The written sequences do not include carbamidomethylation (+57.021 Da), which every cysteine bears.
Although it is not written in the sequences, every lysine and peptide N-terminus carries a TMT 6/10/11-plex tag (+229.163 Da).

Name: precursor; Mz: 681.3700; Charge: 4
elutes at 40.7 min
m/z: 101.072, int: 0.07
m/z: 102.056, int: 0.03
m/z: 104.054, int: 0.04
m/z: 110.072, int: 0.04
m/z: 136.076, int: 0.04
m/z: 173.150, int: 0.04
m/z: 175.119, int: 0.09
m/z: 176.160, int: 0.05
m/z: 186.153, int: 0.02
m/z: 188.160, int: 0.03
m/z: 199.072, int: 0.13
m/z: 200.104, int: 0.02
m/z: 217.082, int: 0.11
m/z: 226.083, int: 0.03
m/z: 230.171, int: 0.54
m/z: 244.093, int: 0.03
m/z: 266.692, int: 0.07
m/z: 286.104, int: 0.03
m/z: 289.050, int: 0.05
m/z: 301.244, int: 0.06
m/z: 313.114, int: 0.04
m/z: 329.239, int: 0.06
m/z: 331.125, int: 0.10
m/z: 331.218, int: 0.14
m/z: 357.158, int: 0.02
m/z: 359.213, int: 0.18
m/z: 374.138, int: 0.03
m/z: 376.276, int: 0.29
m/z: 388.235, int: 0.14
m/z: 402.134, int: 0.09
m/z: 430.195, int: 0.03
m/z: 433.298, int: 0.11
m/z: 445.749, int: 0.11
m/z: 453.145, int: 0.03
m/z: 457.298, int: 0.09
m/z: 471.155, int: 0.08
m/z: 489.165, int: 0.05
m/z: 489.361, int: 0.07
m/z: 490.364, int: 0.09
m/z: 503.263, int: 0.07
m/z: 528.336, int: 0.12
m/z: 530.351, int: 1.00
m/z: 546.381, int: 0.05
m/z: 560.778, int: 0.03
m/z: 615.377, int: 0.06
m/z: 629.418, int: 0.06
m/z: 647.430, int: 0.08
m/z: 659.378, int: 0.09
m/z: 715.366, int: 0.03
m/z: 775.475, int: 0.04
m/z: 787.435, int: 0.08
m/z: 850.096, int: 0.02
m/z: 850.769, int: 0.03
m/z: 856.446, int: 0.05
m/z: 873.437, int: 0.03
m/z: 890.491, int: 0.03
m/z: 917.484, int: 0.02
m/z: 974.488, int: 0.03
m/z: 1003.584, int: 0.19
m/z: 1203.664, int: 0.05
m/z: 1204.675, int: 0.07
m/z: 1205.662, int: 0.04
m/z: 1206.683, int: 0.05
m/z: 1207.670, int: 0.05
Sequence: VQAMQISEKEDDDNEKR (good)
Modified residues: only the fixed ones
Chemical formula: C105[13C]12H195N28[15N]3O40S
Matched intensity: 34%
Protein match: Protein CDV3 (Cdv3, Q4VAA2)
Position in protein: 125-141
Species: Mus musculus
Measured neutral mass: 2721.451 Da
Stretches of unproven order: I6-E10
Assigned peaks:
101.072 immonium Q
102.056 immonium E
104.054 immonium M
175.119 y1
230.171 whole tag
266.692 y2++
301.244 a1
329.239 b1
331.218 y3++
388.235 y4++
445.749 y5++
457.298 b2
503.263 y6++
528.336 b3
560.778 y7++
659.378 b4
787.435 b5
890.491 y5
974.488 b13++
Looks chimeric with: EPMQTGIK, charge 2, m/z 681.40; its peaks: y1 376.276, y2 489.361, y3 546.381, y4 647.430, b4 715.366, b6 873.437, y7 1003.584

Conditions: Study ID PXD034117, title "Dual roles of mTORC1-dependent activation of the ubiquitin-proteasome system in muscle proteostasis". The sample comes from Mus musculus. Experimental condition: material: skeletal muscle. Digestion protease: trypsin. Note that the instrument was Q Exactive HF.